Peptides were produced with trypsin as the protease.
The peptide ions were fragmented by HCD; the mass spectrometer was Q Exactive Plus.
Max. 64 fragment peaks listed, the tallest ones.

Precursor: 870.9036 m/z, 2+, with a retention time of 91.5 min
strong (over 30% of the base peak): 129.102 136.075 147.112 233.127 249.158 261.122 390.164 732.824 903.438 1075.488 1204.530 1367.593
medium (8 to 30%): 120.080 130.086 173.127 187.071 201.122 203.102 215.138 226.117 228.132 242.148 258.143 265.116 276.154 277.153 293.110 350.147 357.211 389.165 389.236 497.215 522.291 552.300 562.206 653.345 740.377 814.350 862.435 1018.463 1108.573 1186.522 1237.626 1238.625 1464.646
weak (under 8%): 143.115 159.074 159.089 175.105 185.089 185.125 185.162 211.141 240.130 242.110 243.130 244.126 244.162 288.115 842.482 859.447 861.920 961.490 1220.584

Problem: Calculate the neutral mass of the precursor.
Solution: 1739.793 Da = 2 × (m/z − 1.00728).

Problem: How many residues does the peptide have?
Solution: The peptide is 14 residues long.

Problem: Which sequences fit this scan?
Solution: LYPYEGN[Deamidated]YSTYLEK (0.99)

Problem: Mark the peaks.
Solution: 129.102 = y1-H2O, 130.086 = y1-NH3, 136.075 = immonium Y, 147.112 = y1, 159.074 = internal EG-CO, 187.071 = internal EG, 215.138 = internal LE-CO, 233.127 = internal YP-CO, 243.130 = internal LE, 249.158 = a2, 258.143 = y2-H2O, 261.122 = internal YP, 265.116 = internal TY, 276.154 = y2, 277.153 = b2, 293.110 = internal YE, 389.236 = y3, 390.164 = internal PYE, 552.300 = y4, 653.345 = y5, 732.824 = y12 2+, 740.377 = y6, 814.350 = y13 2+, 903.438 = y7, 1018.463 = y8, 1075.488 = y9, 1186.522 = y10-H2O, 1204.530 = y10, 1367.593 = y11, 1464.646 = y12

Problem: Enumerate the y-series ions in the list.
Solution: y1, y2, y3, y4, y5, y6, y7, y8, y9, y10, y11, y12 and y13.

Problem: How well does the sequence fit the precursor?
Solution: -0.2 ppm, based on a calculated m/z of 870.9038.

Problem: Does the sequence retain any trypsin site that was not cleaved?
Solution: It has none.

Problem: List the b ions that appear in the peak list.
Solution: b2.